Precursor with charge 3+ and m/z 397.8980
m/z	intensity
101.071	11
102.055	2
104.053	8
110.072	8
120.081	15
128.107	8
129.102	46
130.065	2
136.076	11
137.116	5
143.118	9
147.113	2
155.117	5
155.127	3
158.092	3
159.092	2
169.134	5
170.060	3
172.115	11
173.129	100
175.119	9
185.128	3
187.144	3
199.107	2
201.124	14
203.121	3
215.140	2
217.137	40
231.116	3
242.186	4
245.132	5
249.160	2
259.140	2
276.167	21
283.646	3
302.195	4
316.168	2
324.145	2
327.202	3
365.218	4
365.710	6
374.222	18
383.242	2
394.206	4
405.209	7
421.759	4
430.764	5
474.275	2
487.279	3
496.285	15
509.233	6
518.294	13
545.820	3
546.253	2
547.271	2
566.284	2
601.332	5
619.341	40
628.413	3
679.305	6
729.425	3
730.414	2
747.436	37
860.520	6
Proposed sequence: TVMIKTIETR
Confidence in the match: very strong
Elemental formula: C51H94N14O16S; Share of listed intensity explained: 67%; Species: Homo sapiens; Measured neutral mass: 1190.672 Da; Residues the ladder does not order: none
Fragment assignments:
| m/z | ion |
|---|---|
| 102.055 | imm. E |
| 104.053 | imm. M |
| 158.092 | y1-NH3 |
| 173.129 | a2 |
| 175.119 | y1 |
| 187.144 | int TI-CO |
| 201.124 | b2 |
| 203.121 | int VM-CO |
| 215.140 | int TI |
| 217.137 | int MI-CO |
| 231.116 | int VM |
| 242.186 | int IK |
| 245.132 | int MI |
| 259.140 | y2-NH3 |
| 276.167 | y2 |
| 365.218 | y6-H2O^2+ |
| 365.710 | y6-NH3^2+ |
| 374.222 | y6^2+ |
| 405.209 | y3 |
| 421.759 | y7-H2O^2+ |
| 430.764 | y7^2+ |
| 474.275 | int MIKT |
| 487.279 | y8-H2O^2+ |
| 496.285 | y8^2+ |
| 518.294 | y4 |
| 545.820 | y9^2+ |
| 601.332 | y5-H2O |
| 619.341 | y5 |
| 729.425 | y6-H2O |
| 730.414 | y6-NH3 |
| 747.436 | y6 |
| 860.520 | y7 |

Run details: Biological source: Homo sapiens. The sample: material: prostate tissue, formalin-fixed paraffin-embedded; method: Super-SILAC spike-in standard, SAX fractionation, Q Exactive; extract: whole cell protein extract, FASP digest. Enzyme: trypsin. The spectra were recorded with HCD fragmentation.